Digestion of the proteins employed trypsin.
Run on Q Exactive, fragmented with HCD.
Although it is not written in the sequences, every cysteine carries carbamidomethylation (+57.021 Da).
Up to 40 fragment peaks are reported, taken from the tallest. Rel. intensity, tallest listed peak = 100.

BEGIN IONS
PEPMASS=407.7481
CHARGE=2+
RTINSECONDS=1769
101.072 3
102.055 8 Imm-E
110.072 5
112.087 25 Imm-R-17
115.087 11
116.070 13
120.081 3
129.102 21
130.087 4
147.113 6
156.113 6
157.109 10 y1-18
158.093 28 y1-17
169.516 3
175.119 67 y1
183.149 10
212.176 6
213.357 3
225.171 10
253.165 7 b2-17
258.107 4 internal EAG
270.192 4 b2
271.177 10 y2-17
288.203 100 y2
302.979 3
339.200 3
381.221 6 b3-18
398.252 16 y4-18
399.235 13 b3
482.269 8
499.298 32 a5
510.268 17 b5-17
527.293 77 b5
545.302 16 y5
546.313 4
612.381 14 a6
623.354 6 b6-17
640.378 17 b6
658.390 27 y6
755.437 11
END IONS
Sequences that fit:
#1 RLEAGLR 50%
#2 RIEAGIR 50%
Neutral mass: 813.482 Da